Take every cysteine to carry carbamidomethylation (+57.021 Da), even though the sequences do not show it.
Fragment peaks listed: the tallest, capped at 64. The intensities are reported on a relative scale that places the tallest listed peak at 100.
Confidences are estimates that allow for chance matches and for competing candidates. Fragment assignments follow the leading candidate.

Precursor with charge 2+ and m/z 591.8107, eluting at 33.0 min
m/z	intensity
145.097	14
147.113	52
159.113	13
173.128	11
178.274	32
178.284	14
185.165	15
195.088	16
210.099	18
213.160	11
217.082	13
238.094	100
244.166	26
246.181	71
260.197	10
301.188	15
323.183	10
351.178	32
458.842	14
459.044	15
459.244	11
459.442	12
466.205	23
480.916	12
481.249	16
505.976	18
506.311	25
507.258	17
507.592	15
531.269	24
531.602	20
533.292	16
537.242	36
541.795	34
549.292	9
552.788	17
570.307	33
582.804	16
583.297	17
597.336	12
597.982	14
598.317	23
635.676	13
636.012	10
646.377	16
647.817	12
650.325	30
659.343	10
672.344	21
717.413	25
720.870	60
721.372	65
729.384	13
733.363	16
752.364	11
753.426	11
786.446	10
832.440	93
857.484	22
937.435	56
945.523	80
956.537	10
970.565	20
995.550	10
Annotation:
m/z 147.113: y(1)
m/z 246.181: y(2)
m/z 533.292: y(5)
m/z 646.377: y(6)
m/z 717.413: y(7)
m/z 832.440: y(8)
m/z 945.523: y(9)
m/z 541.795: y(10)^2
m/z 238.094: b(2)
m/z 351.178: b(3)
m/z 466.205: b(4)
m/z 537.242: b(5)
m/z 650.325: b(6)
m/z 937.435: b(9)
m/z 733.363: b(7)-H2O
m/z 210.099: a(2)
m/z 323.183: a(3)
m/z 582.804: prec-H2O^2
m/z 583.297: prec-NH3^2
Putative peptide: [+43.0058]-GHLDALTADVK 90%
PTMs: carbamylation on the N-terminus | Precursor mass error: +2.4 ppm | Explained intensity: 48% | Bonds covered: 8 of 10 | Observed mass: 1181.607 Da | Residues whose order the peaks leave open: T7-D9

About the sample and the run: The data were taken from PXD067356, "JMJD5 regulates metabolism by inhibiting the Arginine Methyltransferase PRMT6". Organisms in this study: Homo sapiens and Mus musculus. Sample details: genotype: JMJD5 wild type. The peptides come from proteins digested with trypsin. The spectra come from Orbitrap Fusion Lumos, and fragmentation was by HCD.